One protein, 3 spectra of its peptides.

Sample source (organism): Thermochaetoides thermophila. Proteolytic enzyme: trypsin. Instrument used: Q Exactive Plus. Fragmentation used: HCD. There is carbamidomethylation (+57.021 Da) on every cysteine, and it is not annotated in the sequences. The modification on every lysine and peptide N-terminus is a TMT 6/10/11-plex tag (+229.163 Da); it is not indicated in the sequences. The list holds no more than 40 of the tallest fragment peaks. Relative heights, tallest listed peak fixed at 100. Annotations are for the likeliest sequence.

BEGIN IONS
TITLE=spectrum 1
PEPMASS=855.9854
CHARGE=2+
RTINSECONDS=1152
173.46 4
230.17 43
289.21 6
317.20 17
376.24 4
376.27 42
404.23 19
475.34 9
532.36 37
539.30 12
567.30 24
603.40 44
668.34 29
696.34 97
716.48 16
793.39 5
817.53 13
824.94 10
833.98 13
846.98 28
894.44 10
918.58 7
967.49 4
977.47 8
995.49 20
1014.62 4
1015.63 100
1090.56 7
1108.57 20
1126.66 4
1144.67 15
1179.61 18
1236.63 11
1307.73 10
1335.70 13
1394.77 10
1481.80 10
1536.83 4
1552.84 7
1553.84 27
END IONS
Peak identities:
230.17  whole tag
289.21  a1
317.20  b1
376.24  a2
376.27  y1
404.23  b2
475.34  y2
532.36  y3
539.30  a3
567.30  b3
603.40  y4
668.34  a4
696.34  b4
716.48  y5
793.39  b5
817.53  y6
846.98  p-H2O^2+
894.44  b6
918.58  y7
967.49  a7
977.47  b7-H2O
995.49  b7
1015.63  y8
1090.56  b8-H2O
1108.57  b8
1126.66  y9-H2O
1144.67  y9
1179.61  b9
1236.63  b10
1307.73  y10
1335.70  b11
1394.77  y11
Best candidate: SSYEPTTIAGVK (near certain)

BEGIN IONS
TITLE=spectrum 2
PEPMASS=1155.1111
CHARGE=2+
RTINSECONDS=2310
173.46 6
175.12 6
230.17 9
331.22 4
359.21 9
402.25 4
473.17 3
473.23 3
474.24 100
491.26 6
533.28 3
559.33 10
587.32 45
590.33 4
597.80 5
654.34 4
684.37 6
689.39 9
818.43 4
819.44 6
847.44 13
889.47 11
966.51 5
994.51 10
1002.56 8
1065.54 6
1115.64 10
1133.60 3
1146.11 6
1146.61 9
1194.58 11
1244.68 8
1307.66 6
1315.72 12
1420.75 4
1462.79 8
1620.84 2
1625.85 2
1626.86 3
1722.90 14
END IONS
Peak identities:
175.12  y1
230.17  whole tag
331.22  a1
359.21  b1
474.24  b2
491.26  y4
559.33  a3
587.32  b3
590.33  y5
684.37  b4
689.39  y6
818.43  y7
819.44  a5
847.44  b5
889.47  y8
966.51  a6
994.51  b6
1002.56  y9
1065.54  b7
1115.64  y10
1146.11  p-H2O^2+
1146.61  p-NH3^2+
1194.58  b8
1244.68  y11
1307.66  b9
1315.72  y12
1420.75  b10
1462.79  y13
1620.84  b12
1625.85  y14
1626.86  y14 isotope
1722.90  y15
Best candidate: EDLPYFAELLAEVVSQTR (near certain)

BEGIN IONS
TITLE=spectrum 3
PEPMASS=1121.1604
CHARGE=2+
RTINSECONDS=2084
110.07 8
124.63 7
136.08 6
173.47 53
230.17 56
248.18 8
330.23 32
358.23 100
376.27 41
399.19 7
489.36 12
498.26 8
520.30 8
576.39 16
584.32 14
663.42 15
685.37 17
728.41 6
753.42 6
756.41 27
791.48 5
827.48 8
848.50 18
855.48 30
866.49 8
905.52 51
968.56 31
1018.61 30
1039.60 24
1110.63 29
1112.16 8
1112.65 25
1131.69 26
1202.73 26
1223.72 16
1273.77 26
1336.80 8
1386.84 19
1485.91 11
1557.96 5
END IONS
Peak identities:
230.17  whole tag
330.23  a1
358.23  b1
376.27  y1
399.19  PETA internal
489.36  y2
498.26  PETAV internal
576.39  y3
584.32  b3
663.42  y4
685.37  b4
728.41  a5
756.41  b5
791.48  y5
827.48  a6
848.50  y6
855.48  b6
905.52  y7
968.56  b7
1018.61  y8
1039.60  b8
1110.63  b9
1112.16  p-H2O^2+
1112.65  p-NH3^2+
1131.69  y9
1202.73  y10
1223.72  b10
1273.77  y11
1336.80  b11
1386.84  y12
1485.91  y13
Best candidate: QPETAVLAALLGGQSSIK (near certain)

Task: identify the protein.
Cytochrome b-c1 complex subunit 2, mitochondrial (CTHT_0007240, G0RYM7, Chaetomium thermophilum).

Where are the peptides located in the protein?
SSYEPTTIAGVK (38-49), EDLPYFAELLAEVVSQTR (127-144), QPETAVLAALLGGQSSIK (284-301).

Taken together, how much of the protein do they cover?
The covered part amounts to 48 of 553 residues (9%).